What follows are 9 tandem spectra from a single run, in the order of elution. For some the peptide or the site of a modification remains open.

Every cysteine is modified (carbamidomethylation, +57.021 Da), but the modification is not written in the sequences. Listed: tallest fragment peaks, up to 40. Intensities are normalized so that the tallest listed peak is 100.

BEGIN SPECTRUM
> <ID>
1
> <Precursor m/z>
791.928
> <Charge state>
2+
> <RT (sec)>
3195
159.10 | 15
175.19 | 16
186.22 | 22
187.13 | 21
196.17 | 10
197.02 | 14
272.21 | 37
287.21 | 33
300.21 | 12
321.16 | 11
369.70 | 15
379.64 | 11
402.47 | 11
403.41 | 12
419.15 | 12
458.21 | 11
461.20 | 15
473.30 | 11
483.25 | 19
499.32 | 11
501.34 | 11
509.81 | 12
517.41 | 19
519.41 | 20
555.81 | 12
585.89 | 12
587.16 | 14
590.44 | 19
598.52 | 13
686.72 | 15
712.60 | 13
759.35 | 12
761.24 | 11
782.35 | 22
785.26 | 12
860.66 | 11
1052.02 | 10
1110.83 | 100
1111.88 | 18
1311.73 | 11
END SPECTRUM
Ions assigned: 1110.83 [y10], 519.41 [y5], 590.44 [y6], 1111.88 [y10 isotope], 159.10 [a2], 555.81 [y10 2+], 501.34 [y5-H2O], 473.30 [b5]
Top hit: SVTGKPIYFAGVSEK
Chance of being right: 0.90
PTMs: none; Intensity explained: 30%; Backbone bonds with an ion: 3 of 14; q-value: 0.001; Organism: Deinococcus radiodurans

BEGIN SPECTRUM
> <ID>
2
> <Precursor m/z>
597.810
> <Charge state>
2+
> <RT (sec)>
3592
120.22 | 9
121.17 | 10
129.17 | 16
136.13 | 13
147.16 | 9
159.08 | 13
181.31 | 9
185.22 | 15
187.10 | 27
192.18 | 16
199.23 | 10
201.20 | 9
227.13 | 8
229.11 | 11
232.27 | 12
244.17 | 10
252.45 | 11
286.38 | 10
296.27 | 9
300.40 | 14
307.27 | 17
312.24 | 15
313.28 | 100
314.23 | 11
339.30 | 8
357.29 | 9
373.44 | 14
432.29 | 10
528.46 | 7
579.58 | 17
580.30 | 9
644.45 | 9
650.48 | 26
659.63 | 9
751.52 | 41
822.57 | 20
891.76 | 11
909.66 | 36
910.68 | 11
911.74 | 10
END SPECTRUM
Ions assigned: 751.52 [y7], 909.66 [y9], 187.10 [b2], 650.48 [y6], 822.57 [y8], 232.27 [y2], 910.68 [y9 isotope], 286.38 [b3], 120.22 [immonium F], 528.46 [b6-NH3]
Top hit: GEVSATGTLFGR
Chance of being right: 0.99
PTMs: none; Intensity explained: 32%; Backbone bonds with an ion: 6 of 11; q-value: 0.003; Organism: Deinococcus radiodurans

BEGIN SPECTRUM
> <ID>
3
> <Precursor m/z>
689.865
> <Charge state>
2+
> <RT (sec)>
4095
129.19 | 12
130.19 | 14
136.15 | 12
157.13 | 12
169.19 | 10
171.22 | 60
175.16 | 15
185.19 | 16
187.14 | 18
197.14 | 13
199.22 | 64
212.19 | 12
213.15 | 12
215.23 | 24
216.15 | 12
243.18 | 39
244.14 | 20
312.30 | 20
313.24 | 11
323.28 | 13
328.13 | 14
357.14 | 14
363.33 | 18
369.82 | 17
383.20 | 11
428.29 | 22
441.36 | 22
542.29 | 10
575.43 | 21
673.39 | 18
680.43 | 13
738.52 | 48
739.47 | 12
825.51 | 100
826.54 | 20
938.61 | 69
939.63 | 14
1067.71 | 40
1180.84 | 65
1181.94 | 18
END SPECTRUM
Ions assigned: 825.51 [y7], 938.61 [y8], 1180.84 [y10], 199.22 [b2], 171.22 [a2], 738.52 [y6 or b7], 1067.71 [y9], 441.36 [b4], 826.54 [y7 isotope], 312.30 [b3], 1181.94 [y10 isotope], 363.33 [y3], 369.82 [y6 2+], 175.16 [y1], 939.63 [y8 isotope], 157.13 [y1-H2O], 136.15 [immonium Y]
Top hit: VVLEISPYDTSR
Chance of being right: 0.99
PTMs: none; Intensity explained: 63%; Backbone bonds with an ion: 7 of 11; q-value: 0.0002; Organism: Deinococcus radiodurans

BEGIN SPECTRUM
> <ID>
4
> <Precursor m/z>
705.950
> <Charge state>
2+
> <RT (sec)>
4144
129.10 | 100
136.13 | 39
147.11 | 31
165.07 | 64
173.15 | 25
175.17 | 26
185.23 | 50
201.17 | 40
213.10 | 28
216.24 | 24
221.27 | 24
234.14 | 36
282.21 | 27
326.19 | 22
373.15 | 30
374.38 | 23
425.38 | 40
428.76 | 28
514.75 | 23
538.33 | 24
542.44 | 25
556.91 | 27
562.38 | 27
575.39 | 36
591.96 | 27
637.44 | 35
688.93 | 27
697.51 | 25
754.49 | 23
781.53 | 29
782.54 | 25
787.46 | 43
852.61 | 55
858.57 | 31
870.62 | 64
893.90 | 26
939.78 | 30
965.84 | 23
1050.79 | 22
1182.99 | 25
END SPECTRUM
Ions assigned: 129.10 [y1-H2O], 870.62 [y8], 185.23 [a2], 234.14 [y2], 147.11 [y1], 213.10 [b2], 282.21 [b3-H2O], 216.24 [y2-H2O], 965.84 [b9], 1050.79 [a10]
Top hit: IVSLKPDLVIVSK
Chance of being right: 0.90
PTMs: none; Intensity explained: 30%; Backbone bonds with an ion: 5 of 12; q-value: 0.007; Organism: Deinococcus radiodurans

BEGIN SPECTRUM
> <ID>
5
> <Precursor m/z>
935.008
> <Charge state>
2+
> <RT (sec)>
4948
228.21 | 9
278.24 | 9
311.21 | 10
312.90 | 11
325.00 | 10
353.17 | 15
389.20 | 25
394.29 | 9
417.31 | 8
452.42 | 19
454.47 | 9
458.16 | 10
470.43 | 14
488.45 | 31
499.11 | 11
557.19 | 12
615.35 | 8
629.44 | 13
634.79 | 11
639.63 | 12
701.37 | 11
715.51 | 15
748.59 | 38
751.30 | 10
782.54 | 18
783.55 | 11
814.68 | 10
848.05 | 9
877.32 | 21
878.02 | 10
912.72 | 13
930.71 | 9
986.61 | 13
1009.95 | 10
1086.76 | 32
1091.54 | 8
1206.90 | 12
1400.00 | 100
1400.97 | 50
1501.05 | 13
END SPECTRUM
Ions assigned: 1400.00 [y13], 1400.97 [y13 isotope], 452.42 [b5-H2O], 715.51 [y6], 470.43 [b5], 1501.05 [y14], 986.61 [y9], 814.68 [y7], 751.30 [y14 2+], 228.21 [a3], 417.31 [y3]
Top hit: VGVLTPNDSATVQAVIER
Chance of being right: 0.90
PTMs: none; Intensity explained: 39%; Backbone bonds with an ion: 6 of 17; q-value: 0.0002; Organism: Deinococcus radiodurans

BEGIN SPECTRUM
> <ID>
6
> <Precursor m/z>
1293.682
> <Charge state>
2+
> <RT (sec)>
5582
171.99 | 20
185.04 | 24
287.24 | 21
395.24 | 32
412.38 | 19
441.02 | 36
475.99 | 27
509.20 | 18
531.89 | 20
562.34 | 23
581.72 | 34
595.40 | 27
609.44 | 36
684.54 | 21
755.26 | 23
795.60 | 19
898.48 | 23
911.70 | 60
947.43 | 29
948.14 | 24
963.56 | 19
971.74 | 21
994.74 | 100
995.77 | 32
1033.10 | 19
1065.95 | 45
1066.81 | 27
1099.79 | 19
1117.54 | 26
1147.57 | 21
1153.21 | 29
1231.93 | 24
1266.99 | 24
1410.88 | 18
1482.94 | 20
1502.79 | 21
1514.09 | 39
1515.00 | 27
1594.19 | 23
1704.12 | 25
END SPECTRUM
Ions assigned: 994.74 [y10], 1065.95 [y11], 1514.09 [y15], 995.77 [y10 isotope], 1515.00 [y15 isotope], 1066.81 [y11 isotope], 185.04 [b2]
Top hit: LAGAQGANNIYFTTVAPPLDSVPAAK
Chance of being right: 0.60

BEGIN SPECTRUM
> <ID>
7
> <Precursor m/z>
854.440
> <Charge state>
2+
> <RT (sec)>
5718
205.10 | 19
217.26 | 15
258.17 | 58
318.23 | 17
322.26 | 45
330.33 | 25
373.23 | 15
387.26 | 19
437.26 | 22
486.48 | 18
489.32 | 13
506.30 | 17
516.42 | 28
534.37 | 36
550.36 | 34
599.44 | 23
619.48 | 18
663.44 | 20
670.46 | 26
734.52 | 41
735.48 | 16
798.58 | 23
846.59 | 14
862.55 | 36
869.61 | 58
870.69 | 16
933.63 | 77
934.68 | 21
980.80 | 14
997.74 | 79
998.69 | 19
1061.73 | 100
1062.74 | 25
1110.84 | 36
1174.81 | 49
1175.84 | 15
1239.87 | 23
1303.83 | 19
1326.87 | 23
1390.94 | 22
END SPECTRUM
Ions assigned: 1061.73 [y9], 933.63 [y8], 1174.81 [y10], 322.26 [y2], 734.52 [y6], 862.55 [y7], 534.37 [b5], 550.36 [y4], 516.42 [b5-H2O], 1062.74 [y9 isotope], 437.26 [y3], 1390.94 [y12], 934.68 [y8 isotope], 663.44 [y5], 387.26 [b4-H2O], 205.10 [b2], 1303.83 [y11], 619.48 [a6], 318.23 [b3], 506.30 [a5], 735.48 [y6 isotope], 1175.84 [y10 isotope], 846.59 [b8]
Top hit: FGLSEIQAQAILDM(ox)R
Chance of being right: 0.99
PTMs: oxidation on M14; Intensity explained: 60%; Backbone bonds with an ion: 12 of 14; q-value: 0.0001; Organism: Deinococcus radiodurans

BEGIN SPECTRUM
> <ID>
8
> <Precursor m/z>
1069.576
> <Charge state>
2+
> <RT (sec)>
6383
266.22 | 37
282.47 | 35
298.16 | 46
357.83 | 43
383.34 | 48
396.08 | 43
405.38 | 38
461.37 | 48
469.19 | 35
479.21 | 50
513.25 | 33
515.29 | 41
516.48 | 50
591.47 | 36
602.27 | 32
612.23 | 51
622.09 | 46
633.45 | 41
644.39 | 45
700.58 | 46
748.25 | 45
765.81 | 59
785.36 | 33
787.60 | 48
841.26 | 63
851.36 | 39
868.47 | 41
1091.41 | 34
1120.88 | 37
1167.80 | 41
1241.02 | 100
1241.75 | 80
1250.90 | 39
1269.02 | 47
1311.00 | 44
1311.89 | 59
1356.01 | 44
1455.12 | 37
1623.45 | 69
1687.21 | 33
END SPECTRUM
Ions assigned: 1241.02 [y13], 516.48 [b5], 461.37 [y5], 1250.90 [b13], 1455.12 [y15], 785.36 [b8]
Top hit: GDLETPATLPALALQSVSGAAR
Chance of being right: 0.90
PTMs: none; Intensity explained: 17%; Backbone bonds with an ion: 6 of 21; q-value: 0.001; Organism: Deinococcus radiodurans

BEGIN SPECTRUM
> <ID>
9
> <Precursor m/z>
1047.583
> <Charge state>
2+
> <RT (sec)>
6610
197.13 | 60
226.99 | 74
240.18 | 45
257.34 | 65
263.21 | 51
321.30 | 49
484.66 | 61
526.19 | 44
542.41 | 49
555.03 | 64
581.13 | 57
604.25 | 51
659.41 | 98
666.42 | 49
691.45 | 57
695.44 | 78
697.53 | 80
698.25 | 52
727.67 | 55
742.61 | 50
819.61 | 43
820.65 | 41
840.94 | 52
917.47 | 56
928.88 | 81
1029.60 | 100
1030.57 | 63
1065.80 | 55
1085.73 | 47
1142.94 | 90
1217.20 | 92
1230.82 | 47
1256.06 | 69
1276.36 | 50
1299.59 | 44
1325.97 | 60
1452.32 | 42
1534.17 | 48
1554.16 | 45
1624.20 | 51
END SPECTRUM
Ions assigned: 1142.94 [y12], 1256.06 [y13], 257.34 [b4], 742.61 [b9], 1452.32 [y15]
Top hit: AAGGSVTVVPIPPADVVAAFAGK
Chance of being right: 0.90
PTMs: none; Intensity explained: 13%; Backbone bonds with an ion: 5 of 22; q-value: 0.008; Organism: Deinococcus radiodurans

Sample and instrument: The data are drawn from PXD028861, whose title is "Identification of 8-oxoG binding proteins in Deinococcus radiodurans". Species sampled: Deinococcus radiodurans R1 = ATCC 13939 = DSM 20539. Sample details: strain: R1 (ATCC 13939); material: whole-cell lysate; genotype: wild type; treatment: 8-oxoG-modified RNA bait; medium: TGY; time: harvested at OD600 0.8; extract: RNA affinity pull-down eluate. The sample was digested using trypsin. Ions fragmented via HCD. Expect fragment mass errors of up to 0.5 m/z.